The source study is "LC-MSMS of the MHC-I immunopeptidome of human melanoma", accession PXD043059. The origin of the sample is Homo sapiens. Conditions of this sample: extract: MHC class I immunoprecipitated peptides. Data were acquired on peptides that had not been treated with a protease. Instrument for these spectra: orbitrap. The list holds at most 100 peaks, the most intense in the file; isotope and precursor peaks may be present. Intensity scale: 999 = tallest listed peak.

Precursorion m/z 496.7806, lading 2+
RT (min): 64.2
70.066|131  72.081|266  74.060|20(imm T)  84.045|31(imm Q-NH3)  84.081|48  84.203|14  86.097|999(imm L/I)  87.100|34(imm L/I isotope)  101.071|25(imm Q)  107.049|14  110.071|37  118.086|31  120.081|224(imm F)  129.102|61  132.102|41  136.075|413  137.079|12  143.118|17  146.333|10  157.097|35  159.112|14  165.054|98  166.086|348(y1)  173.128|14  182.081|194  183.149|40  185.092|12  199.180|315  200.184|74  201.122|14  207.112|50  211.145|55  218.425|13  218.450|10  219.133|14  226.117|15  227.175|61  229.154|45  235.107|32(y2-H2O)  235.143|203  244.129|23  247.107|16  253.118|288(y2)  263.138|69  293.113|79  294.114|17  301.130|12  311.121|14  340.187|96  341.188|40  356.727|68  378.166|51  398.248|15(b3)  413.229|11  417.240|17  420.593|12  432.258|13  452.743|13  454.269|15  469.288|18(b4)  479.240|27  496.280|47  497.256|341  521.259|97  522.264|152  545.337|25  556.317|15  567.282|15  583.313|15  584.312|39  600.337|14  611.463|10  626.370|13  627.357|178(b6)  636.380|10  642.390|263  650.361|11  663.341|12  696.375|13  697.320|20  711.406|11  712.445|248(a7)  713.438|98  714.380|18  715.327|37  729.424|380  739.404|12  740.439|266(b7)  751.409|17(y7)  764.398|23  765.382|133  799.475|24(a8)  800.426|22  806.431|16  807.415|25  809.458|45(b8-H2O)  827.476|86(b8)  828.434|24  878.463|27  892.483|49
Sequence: LQRATGISF
Confidence: very strong, 99%
Molecular formula: C44H73N13O13; Calculated monoisotopic mass: 991.5451 Da; Intensity explained: 37%; Backbone bonds with an ion: 6 of 8; Species: Homo sapiens; Observed mass: 991.547 Da; Order not shown by the fragments: L1-Q2, T5-G6